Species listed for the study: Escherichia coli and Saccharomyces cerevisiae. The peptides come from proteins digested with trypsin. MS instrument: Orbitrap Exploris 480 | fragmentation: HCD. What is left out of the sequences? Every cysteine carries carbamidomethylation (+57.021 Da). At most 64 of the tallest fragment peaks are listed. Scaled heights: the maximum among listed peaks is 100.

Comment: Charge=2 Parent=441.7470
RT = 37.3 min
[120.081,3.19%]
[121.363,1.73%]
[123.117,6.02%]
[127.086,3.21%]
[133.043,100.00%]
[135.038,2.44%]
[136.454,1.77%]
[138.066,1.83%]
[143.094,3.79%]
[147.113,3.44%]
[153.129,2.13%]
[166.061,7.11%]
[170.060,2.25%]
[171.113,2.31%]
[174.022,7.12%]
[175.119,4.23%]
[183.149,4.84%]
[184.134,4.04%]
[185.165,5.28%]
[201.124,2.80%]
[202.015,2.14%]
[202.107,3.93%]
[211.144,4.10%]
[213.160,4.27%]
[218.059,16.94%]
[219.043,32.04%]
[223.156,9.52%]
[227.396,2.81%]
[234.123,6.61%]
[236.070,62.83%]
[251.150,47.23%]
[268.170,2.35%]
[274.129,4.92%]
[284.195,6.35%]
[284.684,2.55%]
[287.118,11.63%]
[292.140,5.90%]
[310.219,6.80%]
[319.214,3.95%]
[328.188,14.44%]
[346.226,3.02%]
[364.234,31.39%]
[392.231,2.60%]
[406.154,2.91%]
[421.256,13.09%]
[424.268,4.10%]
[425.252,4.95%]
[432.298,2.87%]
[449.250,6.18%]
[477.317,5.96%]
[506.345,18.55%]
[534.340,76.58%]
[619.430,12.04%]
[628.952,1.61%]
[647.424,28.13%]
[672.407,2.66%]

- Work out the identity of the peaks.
  y2 +CG 236.070, b2 +IH 251.150, b3 +I 364.234, b4 +L 477.317, b5 +G 534.340, b6 +I 647.424, y2-H2O 218.059, b3-H2O 346.226, a2 223.156, a5 506.345, a6 619.430, int(LG) 171.113, int(ILG) 284.195, int(HILG) 421.256, C(cam) immonium 133.043

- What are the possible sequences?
  1) IHILGICG (0.95)

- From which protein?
  UDP-N-acetylmuramate--L-alanyl-gamma-D-glutamyl-meso-2,6-diaminoheptandioate ligase (mpl, P37773, Escherichia coli), residues 3 to 10.

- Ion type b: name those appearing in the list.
  b2, b3, b4, b5 and b6.

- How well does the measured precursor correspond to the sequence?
  Against the calculated m/z of 441.7469, the error is +0.2 ppm.

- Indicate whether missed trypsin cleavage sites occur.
  It has none.